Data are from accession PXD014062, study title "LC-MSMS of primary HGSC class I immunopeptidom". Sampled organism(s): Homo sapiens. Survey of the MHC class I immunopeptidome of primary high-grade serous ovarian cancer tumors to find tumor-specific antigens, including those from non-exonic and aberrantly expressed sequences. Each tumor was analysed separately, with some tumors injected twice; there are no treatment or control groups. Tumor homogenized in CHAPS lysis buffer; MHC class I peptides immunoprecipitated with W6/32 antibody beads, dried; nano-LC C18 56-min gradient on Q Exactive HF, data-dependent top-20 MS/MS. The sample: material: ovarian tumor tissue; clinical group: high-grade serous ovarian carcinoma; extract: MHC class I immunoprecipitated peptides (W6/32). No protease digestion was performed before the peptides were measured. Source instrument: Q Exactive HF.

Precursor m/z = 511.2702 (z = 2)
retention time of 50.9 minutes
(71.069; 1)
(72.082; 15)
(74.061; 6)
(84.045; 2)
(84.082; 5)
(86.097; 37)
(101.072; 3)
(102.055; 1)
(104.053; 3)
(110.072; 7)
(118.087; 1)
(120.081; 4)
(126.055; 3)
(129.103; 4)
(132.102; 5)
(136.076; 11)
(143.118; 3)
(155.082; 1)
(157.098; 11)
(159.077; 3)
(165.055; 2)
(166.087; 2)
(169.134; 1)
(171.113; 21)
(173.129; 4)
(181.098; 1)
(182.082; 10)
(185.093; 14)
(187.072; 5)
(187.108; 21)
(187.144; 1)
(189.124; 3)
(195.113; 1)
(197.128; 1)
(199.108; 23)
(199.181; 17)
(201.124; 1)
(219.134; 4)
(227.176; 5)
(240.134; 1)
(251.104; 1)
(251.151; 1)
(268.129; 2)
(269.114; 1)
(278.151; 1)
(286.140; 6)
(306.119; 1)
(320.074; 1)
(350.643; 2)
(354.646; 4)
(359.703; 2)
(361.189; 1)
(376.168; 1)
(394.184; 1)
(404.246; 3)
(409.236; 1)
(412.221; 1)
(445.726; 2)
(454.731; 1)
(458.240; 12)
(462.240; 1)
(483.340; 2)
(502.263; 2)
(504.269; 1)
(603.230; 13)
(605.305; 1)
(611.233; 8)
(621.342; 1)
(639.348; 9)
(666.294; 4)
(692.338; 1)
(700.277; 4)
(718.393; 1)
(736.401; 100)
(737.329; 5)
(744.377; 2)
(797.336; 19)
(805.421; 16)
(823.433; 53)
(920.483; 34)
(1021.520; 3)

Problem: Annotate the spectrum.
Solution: 74.061 a1, 86.097 imm(L/I), 132.102 y1, 136.076 imm(Y), 157.098 int(PS-CO), 171.113 a2, 181.098 b2-H2O, 185.093 int(PS), 199.108 b2, 201.124 y2-H2O, 219.134 y2, 251.104 int(YS), 268.129 b3-H2O, 286.140 b3, 359.703 y6-H2O(2+), 412.221 y7(2+), 445.726 b8(2+), 502.263 precursor-H2O(2+), 605.305 int(PTRYS), 621.342 y5-H2O, 639.348 y5, 718.393 y6-H2O, 736.401 y6, 805.421 y7-H2O, 823.433 y7, 920.483 y8

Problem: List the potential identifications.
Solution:
1. TPSPTRYSL - 0.99

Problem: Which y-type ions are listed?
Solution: y1, y2, y5, y6, y7 and y8.

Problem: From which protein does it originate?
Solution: E3 SUMO-protein ligase RanBP2 (RANBP2, P49792), residues 779 to 787.

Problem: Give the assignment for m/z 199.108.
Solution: m/z 199.108 is b2: the first 2 residues (TP), charge 1+.